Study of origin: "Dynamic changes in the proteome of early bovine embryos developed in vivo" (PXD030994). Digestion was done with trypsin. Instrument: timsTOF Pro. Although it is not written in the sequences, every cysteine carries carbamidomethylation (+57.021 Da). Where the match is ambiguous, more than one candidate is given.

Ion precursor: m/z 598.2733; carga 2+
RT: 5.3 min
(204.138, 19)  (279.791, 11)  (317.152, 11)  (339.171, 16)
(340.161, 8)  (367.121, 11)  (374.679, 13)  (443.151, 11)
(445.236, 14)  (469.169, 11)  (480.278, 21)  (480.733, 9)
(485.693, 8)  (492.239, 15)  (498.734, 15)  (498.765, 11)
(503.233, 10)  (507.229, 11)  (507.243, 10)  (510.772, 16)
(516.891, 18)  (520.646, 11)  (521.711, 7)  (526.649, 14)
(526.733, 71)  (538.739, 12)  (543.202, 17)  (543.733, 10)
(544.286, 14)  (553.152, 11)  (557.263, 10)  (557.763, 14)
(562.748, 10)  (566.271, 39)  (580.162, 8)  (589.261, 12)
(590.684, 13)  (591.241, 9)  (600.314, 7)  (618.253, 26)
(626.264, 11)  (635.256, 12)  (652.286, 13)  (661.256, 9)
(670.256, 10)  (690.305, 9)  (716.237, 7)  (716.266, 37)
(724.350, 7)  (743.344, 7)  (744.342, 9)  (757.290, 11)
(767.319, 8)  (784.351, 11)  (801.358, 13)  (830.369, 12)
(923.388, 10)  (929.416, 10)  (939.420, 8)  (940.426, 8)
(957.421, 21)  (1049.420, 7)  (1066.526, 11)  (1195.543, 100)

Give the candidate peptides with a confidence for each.
* THTM[Oxidation]GGDLYGK [0.99]

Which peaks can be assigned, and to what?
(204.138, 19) [y_2]  (279.791, 11) [?]  (317.152, 11) [?]  (339.171, 16) [?]
(340.161, 8) [b_3]  (367.121, 11) [?]  (374.679, 13) [?]  (443.151, 11) [?]
(445.236, 14) [?]  (469.169, 11) [?]  (480.278, 21) [y_4]  (480.733, 9) [?]
(485.693, 8) [?]  (492.239, 15) [?]  (498.734, 15) [?]  (498.765, 11) [?]
(503.233, 10) [?]  (507.229, 11) [?]  (507.243, 10) [?]  (510.772, 16) [?]
(516.891, 18) [?]  (520.646, 11) [?]  (521.711, 7) [?]  (526.649, 14) [?]
(526.733, 71) [?]  (538.739, 12) [y_10-H2O++]  (543.202, 17) [?]  (543.733, 10) [?]
(544.286, 14) [?]  (553.152, 11) [?]  (557.263, 10) [?]  (557.763, 14) [?]
(562.748, 10) [?]  (566.271, 39) [p-CH4SO++]  (580.162, 8) [?]  (589.261, 12) [p-H2O++]
(590.684, 13) [?]  (591.241, 9) [?]  (600.314, 7) [?]  (618.253, 26) [?]
(626.264, 11) [?]  (635.256, 12) [?]  (652.286, 13) [?]  (661.256, 9) [?]
(670.256, 10) [?]  (690.305, 9) [?]  (716.237, 7) [?]  (716.266, 37) [b_7]
(724.350, 7) [?]  (743.344, 7) [?]  (744.342, 9) [?]  (757.290, 11) [?]
(767.319, 8) [?]  (784.351, 11) [?]  (801.358, 13) [?]  (830.369, 12) [?]
(923.388, 10) [?]  (929.416, 10) [?]  (939.420, 8) [y_9-H2O]  (940.426, 8) [y_9-NH3]
(957.421, 21) [y_9]  (1049.420, 7) [b_10]  (1066.526, 11) [?]  (1195.543, 100) [p]

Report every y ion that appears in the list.
y2, y4 and y9.

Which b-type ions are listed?
b3, b7 and b10.

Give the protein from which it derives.
Kinesin-like protein (KIF2C, A0AAF6DLX8), residues 353 to 363.